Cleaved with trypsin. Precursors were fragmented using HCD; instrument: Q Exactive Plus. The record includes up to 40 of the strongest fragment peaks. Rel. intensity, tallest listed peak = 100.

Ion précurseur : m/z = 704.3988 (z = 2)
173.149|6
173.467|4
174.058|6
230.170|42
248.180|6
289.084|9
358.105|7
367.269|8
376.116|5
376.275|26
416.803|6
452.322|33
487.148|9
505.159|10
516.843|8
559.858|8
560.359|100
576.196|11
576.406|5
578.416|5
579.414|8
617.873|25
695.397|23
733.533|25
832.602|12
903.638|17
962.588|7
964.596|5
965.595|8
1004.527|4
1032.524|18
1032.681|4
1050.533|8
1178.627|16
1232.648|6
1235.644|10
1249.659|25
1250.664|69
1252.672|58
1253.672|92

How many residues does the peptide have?
A total of 8 residues.

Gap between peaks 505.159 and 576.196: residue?
The difference is 71.037, which corresponds to alanine (A), residue mass 71.037.

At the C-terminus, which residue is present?
Lysine, symbol K.

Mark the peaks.
y6^2 (560.36); intact tag (230.17); y4^2 (452.32); y1 (376.28); y7^2 (617.87); y2 (733.53); p-H2O^2 (695.40); b7 (1032.52); y4 (903.64); y3 (832.60); b5 (576.20); b4 (505.16); b4-H2O (487.15); b2 (289.08); y5^2 (516.84); b3-H2O (358.11); b1 (174.06); b3 (376.12); y5 (1032.68); a7 (1004.53)

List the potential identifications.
{"(+42.01)-MDSEAVK(+229.16)K(+229.16)": "confident"}